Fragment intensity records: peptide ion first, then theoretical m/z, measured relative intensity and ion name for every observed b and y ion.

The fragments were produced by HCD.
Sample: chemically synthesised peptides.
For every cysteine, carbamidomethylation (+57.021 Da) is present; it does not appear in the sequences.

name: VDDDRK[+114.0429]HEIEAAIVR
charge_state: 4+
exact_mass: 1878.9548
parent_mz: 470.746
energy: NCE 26
"m/z","rel. int.","assignment"
"175.119","7","y1"
"194.139","8","y3(2+)"
"215.103","4","b2"
"229.658","4","y4(2+)"
"265.176","1","y5(2+)"
"274.187","49","y2"
"387.271","53","y3"
"408.199","2","b9(3+)"
"451.213","7","b10(3+)"
"458.309","26","y4"
"474.892","8","b11(3+)"
"490.731","2","b7(2+)"
"498.571","4","b12(3+)"
"517.618","7","y12(3+)"
"529.346","18","y5"
"555.252","10","b8(2+)"
"555.960","16","y13(3+)"
"594.303","100","y14(3+)"
"611.794","9","b9(2+)"
"658.388","9","y6"
"676.315","30","b10(2+)"
"711.834","58","b11(2+)"
"747.353","48","b12(2+)"
"771.472","3","y7"
"803.895","2","b13(2+)"
"900.515","1","y8"

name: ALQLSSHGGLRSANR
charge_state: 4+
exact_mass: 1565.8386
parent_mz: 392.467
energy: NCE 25
"m/z","rel. int.","assignment"
"175.119","2","y1"
"185.128","17","b2"
"323.178","12","y9(3+)"
"352.188","10","y10(3+)"
"381.199","27","y11(3+)"
"387.222","2","y7(2+)"
"415.733","32","y8(2+)"
"418.894","34","y12(3+)"
"461.580","10","y13(3+)"
"484.263","17","y9(2+)"
"499.274","5","y14(3+)"
"527.779","24","y10(2+)"
"571.295","100","y11(2+)"
"627.837","29","y12(2+)"

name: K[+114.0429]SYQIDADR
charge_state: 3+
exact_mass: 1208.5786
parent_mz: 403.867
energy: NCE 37
"m/z","rel. int.","assignment"
"175.119","100","y1"
"181.095","11","y3(2+)"
"290.146","12","y2"
"330.177","17","b2"
"361.183","63","y3"
"476.210","80","y4"
"493.241","22","b3"
"589.294","29","y5"
"621.299","7","b4"
"717.353","5","y6"

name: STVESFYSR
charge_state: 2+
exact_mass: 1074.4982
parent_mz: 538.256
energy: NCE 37
"m/z","rel. int.","assignment"
"175.119","21","y1"
"189.087","41","b2"
"262.151","12","y2"
"288.155","5","b3"
"330.161","2","y5(2+)"
"417.198","2","b4"
"425.214","22","y3"
"444.217","13","y7(2+)"
"572.283","57","y4"
"659.315","100","y5"
"788.357","93","y6"
"887.426","46","y7"
"988.473","1","y8"

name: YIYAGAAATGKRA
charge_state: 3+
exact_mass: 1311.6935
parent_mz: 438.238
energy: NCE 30
"m/z","rel. int.","assignment"
"216.140","1","y4(2+)"
"246.156","3","y2"
"266.664","5","y5(2+)"
"277.155","39","b2"
"302.182","9","y6(2+)"
"337.701","20","y7(2+)"
"373.219","13","y8(2+)"
"374.251","3","y3"
"401.730","76","y9(2+)"
"431.272","27","y4"
"437.249","83","y10(2+)"
"440.218","4","b3"
"518.780","100","y11(2+)"
"532.320","50","y5"
"575.322","8","y12(2+)"
"603.357","62","y6"
"674.394","65","y7"
"745.432","14","y8"
"802.453","83","y9"
"873.490","34","y10"
"1036.553","1","y11"

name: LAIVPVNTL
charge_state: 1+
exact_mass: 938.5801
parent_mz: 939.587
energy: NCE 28
"m/z","rel. int.","assignment"
"185.128","3","b2"
"298.213","22","b3"
"347.193","7","y3"
"397.281","8","b4"
"494.334","5","b5"
"543.314","100","y5"
"593.402","3","b6"
"642.382","10","y6"
"707.445","1","b7"
"808.493","2","b8"

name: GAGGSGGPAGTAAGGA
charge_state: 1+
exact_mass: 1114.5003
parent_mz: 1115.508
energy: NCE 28
"m/z","rel. int.","assignment"
"275.135","3","y4"
"346.172","3","y5"
"387.162","2","b6"
"444.184","5","b7"
"447.220","5","y6"
"504.241","14","y7"
"541.237","10","b8"
"612.274","46","b9"
"669.295","23","b10"
"672.331","100","y9"
"729.353","42","y10"
"770.343","26","b11"
"786.374","27","y11"
"841.380","43","b12"
"873.406","10","y12"
"912.417","60","b13"
"930.428","11","y13"
"969.438","30","b14"
"987.449","31","y14"
"1026.460","14","b15"
"1058.486","2","y15"

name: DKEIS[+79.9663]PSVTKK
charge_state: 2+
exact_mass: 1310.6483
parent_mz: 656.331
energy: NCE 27
"m/z","rel. int.","assignment"
"147.113","38","y1"
"244.129","43","b2"
"275.208","10","y2"
"373.172","64","b3"
"376.255","11","y3"
"486.256","71","b4"
"598.818","100","y10(2+)"
"826.407","61","y7"
"939.491","48","y8"
"1068.534","29","y9"

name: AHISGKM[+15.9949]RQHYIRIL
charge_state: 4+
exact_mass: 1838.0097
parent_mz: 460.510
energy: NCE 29
"m/z","rel. int.","assignment"
"132.102","4","y1"
"209.103","88","b2"
"322.187","15","b3"
"339.221","11","y5(2+)"
"388.201","11","b10(3+)"
"401.287","12","y3"
"407.750","5","y6(2+)"
"409.219","3","b4"
"415.901","2","y9(3+)"
"442.556","9","b11(3+)"
"449.240","2","b8(2+)"
"458.599","3","y10(3+)"
"466.241","2","b5"
"477.606","9","y11(3+)"
"506.617","61","y12(3+)"
"514.371","39","y4"
"532.284","4","b13(3+)"
"544.312","100","y13(3+)"
"549.830","7","y8(2+)"
"581.799","7","b10(2+)"
"589.998","12","y14(3+)"
"623.348","9","y9(2+)"
"677.434","23","y5"
"715.906","9","y11(2+)"
"759.422","19","y12(2+)"

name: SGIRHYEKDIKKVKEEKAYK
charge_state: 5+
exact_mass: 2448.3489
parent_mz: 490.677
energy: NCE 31
"m/z","rel. int.","assignment"
"145.061","12","b2"
"147.113","66","y1"
"255.158","5","y4(2+)"
"258.145","10","b3"
"276.156","15","b5(2+)"
"310.176","32","y2"
"319.679","8","y5(2+)"
"357.688","10","b6(2+)"
"374.889","3","y9(3+)"
"381.213","34","y3"
"414.246","25","b4"
"417.587","3","y10(3+)"
"422.209","17","b7(2+)"
"443.242","10","b11(3+)"
"448.248","14","y7(2+)"
"455.282","36","y11(3+)"
"485.940","7","b12(3+)"
"486.257","34","b8(2+)"
"497.782","14","y8(2+)"
"509.308","10","y4"
"518.963","3","b13(3+)"
"536.322","12","y13(3+)"
"543.770","100","b9(2+)"
"551.305","41","b5"
"561.830","32","y9(2+)"
"625.877","14","y10(2+)"
"638.351","7","y5"
"664.359","5","b11(2+)"
"714.368","10","b6"
"731.411","5","y17(3+)"
"767.393","12","y6"
"843.411","14","b7"
"895.488","8","y7"
"994.557","5","y8"
"1086.533","3","b9"

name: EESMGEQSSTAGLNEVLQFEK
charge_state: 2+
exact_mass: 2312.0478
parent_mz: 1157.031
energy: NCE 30
"m/z","rel. int.","assignment"
"147.113","16","y1"
"259.092","17","b2"
"276.155","23","y2"
"346.124","40","b3"
"423.224","78","y3"
"534.186","8","b5"
"551.282","66","y4"
"663.229","17","b6"
"664.366","97","y5"
"763.435","34","y6"
"791.288","15","b7"
"878.320","5","b8"
"892.477","23","y7"
"1006.520","53","y8"
"1176.626","100","y10"
"1247.663","59","y11"
"1348.711","35","y12"
"1435.743","39","y13"
"1522.775","44","y14"

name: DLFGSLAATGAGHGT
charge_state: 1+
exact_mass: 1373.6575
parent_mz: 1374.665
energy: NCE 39
"m/z","rel. int.","assignment"
"229.118","54","b2"
"314.146","100","y3"
"371.167","43","y4"
"376.187","23","b3"
"433.208","32","b4"
"442.204","21","y5"
"499.226","44","y6"
"520.240","30","b5"
"600.274","28","y7"
"633.324","11","b6"
"671.311","8","y8"
"704.361","15","b7"
"742.348","15","y9"